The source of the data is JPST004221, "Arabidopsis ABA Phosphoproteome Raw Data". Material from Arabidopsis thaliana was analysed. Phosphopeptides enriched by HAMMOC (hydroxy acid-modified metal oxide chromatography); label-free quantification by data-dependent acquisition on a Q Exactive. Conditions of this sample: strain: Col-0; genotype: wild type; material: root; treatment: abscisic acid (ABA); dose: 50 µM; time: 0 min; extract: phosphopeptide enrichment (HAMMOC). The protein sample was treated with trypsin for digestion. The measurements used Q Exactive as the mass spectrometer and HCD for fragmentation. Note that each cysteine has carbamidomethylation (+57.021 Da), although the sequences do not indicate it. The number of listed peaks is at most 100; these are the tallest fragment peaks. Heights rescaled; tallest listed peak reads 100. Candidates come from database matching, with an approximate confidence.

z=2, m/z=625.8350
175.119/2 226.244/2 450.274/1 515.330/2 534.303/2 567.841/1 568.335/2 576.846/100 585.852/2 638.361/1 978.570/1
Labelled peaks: 175.119 [y1]; 515.330 [y5]; 450.274 [y8^2]; 638.361 [b6-98]; 978.570 [b10-98]; 576.846 [prec-98^2]
Top hit: LAS[Phospho]RLDAVVAR
Posterior probability: 90%
PTMs: phosphorylation on S3 | Formula: C50H92N17O18P | Monoisotopic mass: 1249.6544 Da | Mass error: +0.8 ppm | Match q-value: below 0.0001 | Organism: Arabidopsis thaliana | Neutral mass: 1249.655 Da | Residues the ladder does not order: L1-S3, R4-D6, A7-A10